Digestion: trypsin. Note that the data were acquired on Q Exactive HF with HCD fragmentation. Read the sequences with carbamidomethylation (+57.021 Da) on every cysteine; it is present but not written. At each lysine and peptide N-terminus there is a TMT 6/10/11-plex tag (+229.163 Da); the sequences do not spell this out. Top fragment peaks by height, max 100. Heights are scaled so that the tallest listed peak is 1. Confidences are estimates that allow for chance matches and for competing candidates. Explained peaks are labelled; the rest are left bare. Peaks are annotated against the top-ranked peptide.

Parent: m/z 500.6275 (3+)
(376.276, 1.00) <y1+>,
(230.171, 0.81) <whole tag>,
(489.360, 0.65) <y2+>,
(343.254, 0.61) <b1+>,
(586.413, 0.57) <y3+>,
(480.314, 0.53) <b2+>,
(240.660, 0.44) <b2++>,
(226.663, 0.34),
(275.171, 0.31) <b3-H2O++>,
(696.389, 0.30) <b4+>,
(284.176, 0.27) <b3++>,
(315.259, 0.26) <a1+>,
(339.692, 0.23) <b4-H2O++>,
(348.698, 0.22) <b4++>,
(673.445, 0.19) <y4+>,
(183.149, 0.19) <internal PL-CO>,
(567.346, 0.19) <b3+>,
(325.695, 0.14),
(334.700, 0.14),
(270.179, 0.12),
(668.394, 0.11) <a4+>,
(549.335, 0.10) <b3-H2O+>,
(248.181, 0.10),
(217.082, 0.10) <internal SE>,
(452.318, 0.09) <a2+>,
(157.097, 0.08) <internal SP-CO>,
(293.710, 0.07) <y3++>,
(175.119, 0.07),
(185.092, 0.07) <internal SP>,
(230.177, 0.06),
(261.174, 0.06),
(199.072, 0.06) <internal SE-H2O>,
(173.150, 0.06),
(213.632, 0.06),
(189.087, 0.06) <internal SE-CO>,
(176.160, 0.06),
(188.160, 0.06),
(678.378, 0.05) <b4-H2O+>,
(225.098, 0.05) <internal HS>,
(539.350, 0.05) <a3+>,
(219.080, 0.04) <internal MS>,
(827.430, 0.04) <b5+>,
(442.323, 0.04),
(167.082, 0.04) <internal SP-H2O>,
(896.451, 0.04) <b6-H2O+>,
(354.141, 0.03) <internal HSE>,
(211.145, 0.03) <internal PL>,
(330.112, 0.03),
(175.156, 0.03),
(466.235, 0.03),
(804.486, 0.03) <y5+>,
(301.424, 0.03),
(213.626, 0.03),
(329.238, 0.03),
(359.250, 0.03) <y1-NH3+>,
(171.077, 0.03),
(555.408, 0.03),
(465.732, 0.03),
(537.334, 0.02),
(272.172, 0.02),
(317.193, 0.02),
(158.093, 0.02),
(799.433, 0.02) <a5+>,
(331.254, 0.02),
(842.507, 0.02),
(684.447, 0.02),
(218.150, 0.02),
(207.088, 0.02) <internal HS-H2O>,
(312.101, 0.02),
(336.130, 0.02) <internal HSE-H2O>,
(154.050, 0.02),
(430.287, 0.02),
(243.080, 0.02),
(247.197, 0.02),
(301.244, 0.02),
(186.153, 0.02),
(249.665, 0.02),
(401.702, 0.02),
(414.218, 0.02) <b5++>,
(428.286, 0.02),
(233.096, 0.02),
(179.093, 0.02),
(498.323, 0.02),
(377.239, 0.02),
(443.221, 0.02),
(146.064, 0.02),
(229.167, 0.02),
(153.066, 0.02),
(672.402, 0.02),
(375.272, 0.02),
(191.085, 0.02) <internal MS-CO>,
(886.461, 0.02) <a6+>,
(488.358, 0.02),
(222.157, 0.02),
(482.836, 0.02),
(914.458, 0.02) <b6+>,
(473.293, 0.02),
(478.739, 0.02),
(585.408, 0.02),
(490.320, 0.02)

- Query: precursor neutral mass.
  Applying (m/z − 1.00728) × 3 yields 1498.861 Da.

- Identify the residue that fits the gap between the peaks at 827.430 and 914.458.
  Taking the difference yields 87.028, in agreement with serine (S), residue mass 87.032.

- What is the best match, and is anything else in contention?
  IHSEMSPLK
Reliability: 99%
Likely also present: VLIEAAR/2 at m/z 500.82, with y1+ 175.12, y3+ 317.19, b2+ 442.32, b3+ 555.41, y6+ 672.40, b4+ 684.45